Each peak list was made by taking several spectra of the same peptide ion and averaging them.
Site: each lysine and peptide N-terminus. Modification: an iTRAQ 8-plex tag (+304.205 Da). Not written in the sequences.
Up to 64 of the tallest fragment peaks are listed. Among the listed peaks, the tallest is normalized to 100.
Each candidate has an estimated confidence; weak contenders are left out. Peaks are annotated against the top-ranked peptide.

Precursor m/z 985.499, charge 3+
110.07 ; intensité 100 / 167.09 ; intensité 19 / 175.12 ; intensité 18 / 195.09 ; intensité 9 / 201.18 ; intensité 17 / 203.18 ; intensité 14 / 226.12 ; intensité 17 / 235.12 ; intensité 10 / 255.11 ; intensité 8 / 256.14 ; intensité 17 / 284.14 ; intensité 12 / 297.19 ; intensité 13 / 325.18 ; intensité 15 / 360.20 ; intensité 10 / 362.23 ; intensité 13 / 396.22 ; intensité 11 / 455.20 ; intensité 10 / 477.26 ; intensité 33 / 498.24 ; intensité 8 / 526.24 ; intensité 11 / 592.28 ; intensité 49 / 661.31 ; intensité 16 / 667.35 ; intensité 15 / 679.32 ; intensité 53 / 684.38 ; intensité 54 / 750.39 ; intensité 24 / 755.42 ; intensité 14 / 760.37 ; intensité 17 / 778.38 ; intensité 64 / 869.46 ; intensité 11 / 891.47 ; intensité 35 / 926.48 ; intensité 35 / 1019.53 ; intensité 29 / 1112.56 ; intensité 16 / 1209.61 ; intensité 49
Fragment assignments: 110.07 imm. H, 167.09 int GH-CO, 175.12 y1, 195.09 int GH, 226.12 int APG, 235.12 int HP, 256.14 int PW-CO, 284.14 int PW, 325.18 int PGAV, 360.20 y3, 362.23 b1, 396.22 int PGAVA, 455.20 int PWGN, 477.26 b2, 526.24 int PWGNA, 592.28 b3, 661.31 b4-H2O, 667.35 y7-NH3, 679.32 b4, 684.38 y7, 750.39 y15-NH3²⁺, 755.42 y8, 760.37 b5-H2O, 778.38 b5, 869.46 y9, 891.47 b6, 926.48 y10, 1019.53 b7, 1112.56 y11, 1209.61 y12
Top hit: GDDSVLQFGGGTLGHPWGNAPGAVANR (confidence 99%)
PTMs: only the fixed ones
Matched intensity: 93%
Protein: Ribulose bisphosphate carboxylase large chain (rbcL, O03042)
Organism: Arabidopsis thaliana

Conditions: Material from Arabidopsis thaliana was analysed. The fragmentation method was HCD.